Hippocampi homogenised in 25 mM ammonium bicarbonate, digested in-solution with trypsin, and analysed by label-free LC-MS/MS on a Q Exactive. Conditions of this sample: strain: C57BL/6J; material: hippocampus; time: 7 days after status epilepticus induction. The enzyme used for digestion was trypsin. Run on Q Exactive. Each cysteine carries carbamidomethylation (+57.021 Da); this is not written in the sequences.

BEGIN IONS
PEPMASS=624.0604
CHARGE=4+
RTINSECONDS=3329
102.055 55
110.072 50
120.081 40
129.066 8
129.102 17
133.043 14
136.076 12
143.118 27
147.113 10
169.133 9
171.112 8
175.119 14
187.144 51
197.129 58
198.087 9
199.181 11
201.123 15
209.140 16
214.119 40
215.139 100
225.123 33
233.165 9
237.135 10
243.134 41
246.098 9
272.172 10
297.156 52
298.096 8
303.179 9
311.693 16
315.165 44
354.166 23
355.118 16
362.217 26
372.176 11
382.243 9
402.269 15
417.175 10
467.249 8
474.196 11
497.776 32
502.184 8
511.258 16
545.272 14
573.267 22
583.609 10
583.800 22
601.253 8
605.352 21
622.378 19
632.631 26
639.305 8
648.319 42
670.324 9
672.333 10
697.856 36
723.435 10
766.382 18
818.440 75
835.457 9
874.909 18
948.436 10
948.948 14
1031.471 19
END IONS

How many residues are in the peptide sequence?
Residue count: 22.

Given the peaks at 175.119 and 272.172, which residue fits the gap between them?
Gap 97.053: proline (P), residue mass 97.053.

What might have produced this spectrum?
ELELLFGCHVEGDAAETPPRPR
Confidence: high
Other possibilities: none

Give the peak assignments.
a(1) 102.055, imm(H) 110.072, imm(F) 120.081, imm(C(cam)) 133.043, y(1) 175.119, int(HV-CO) 209.140, a(2) 215.139, b(2)-H2O 225.123, int(HV) 237.135, b(2) 243.134, y(2) 272.172, int(CH) 298.096, y(5)-NH3++ 303.179, y(5)++ 311.693, b(3)-H2O 354.166, int(GCH) 355.118, y(6)++ 362.217, b(3) 372.176, b(4)-H2O 467.249, y(9)++ 497.776, int(FGCH) 502.184, y(14)+++ 511.258, y(16)+++ 583.609, y(11)++ 583.800, y(5)-NH3 605.352, y(5) 622.378, y(17)+++ 632.631, y(12)++ 648.319, y(18)+++ 670.324, y(13)++ 697.856, y(14)++ 766.382, y(16)++ 874.909, y(17)++ 948.436

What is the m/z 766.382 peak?
The ion y(14)++ accounts for m/z 766.382: the last 14 residues (HVEGDAAETPPRPR), charge 2+.